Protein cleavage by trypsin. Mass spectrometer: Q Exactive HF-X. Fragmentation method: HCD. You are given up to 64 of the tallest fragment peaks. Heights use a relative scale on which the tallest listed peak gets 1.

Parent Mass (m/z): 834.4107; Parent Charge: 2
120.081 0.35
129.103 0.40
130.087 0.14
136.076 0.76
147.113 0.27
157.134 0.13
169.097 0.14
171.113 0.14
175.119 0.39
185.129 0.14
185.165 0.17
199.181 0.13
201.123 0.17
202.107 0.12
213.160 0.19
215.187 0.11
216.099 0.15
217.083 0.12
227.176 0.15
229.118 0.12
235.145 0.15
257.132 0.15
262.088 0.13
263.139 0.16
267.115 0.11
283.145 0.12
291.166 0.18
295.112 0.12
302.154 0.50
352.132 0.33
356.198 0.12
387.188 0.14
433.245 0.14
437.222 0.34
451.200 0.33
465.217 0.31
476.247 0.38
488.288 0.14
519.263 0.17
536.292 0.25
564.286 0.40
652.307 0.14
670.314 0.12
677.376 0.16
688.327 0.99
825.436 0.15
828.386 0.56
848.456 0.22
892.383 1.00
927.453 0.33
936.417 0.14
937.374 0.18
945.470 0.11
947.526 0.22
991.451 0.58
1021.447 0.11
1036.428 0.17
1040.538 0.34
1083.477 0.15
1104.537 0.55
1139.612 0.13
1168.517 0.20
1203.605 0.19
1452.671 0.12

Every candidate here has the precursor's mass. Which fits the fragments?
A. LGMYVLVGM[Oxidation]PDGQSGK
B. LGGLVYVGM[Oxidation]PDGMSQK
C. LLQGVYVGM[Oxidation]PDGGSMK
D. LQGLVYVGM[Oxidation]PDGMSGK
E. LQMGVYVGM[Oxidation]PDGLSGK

Best fit: A
Matched b and y ions: 13 for A, 2 for B, 2 for C, 2 for D and 2 for E.

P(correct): 0.99
Assigned peaks: y1-H2O at 129.103, y1-NH3 at 130.087, immonium Y at 136.076, y1 at 147.113, b2 at 171.113, int. VL-CO at 185.165, int. VL at 213.160, int. QS at 216.099, int. YV-CO at 235.145, int. YV at 263.139, int. MY-CO at 267.115, y3 at 291.166, int. MY at 295.112, b3 at 302.154, int. GMY at 352.132, a4 at 437.222, int. GMYV at 451.200, b4 at 465.217, y5 at 476.247, a5 at 536.292, b5 at 564.286, y7-H2O at 670.314, b6 at 677.376, y7 at 688.327, y9-CH4SO at 828.386, y9 at 892.383, y10-CH4SO at 927.453, y10 at 991.451, y11-CH4SO at 1040.538, y11 at 1104.537, y12-CH4SO at 1139.612, y12 at 1203.605